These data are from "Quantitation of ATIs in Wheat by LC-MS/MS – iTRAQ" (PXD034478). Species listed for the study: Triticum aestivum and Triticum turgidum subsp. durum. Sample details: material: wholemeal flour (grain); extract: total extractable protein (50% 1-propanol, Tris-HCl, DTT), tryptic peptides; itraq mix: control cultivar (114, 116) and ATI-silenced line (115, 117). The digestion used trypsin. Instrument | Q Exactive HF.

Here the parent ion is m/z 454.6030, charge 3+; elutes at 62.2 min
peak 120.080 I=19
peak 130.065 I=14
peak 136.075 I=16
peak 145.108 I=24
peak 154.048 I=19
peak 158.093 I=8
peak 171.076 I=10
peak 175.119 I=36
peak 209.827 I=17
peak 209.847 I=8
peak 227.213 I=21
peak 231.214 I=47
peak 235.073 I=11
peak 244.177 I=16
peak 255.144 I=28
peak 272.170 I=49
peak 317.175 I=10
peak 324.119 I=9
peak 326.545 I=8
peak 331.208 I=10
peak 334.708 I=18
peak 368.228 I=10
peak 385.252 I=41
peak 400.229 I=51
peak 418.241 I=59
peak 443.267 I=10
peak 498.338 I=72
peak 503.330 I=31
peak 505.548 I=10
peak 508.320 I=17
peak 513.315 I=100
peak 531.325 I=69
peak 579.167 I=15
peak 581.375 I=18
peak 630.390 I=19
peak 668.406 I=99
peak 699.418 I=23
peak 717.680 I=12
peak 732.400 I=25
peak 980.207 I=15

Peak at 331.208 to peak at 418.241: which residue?
The gap comes to 87.033. The residue that fits is serine (S), residue mass 87.032.

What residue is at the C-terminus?
Arginine (R)

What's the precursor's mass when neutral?
It is 1360.787 Da, since (m/z − 1.00728) × 3 gives that value.

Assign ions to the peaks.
{"175.119": "y1 +R", "272.170": "y2 +P", "385.252": "y3 +L", "498.338": "y4 +I", "732.400": "y6 +SM[+15.9949]", "244.177": "b1 +[+144.1021]-V", "331.208": "b2 +S", "418.241": "b3 +S", "531.325": "b4 +L", "630.390": "b5 +V", "158.093": "y1-17", "255.144": "y2-17", "368.228": "y3-17", "581.375": "y5-64", "668.406": "y6-64", "400.229": "b3-18", "513.315": "b4-18", "699.418": "b6-18", "503.330": "a4", "235.073": "internal SM[+15.9949]", "145.108": "tag ion"}

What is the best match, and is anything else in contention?
[+144.1021]-VSSLVSM[+15.9949]ILPR (confidence 99%)

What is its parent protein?
Bifunctional inhibitor/plant lipid transfer protein/seed storage helical domain-containing protein (TRITD_1Av1G002200, A0A9R0PJH8, Triticum turgidum), residues 214 to 224 (not unique: other genes encoding it, 105).

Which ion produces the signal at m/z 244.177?
The ion b1 gives the peak at m/z 244.177; it corresponds to the first residue (V), charge 1+.

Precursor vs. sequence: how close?
Against the calculated m/z of 454.6029, the error is +0.1 ppm.

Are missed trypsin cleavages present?
No.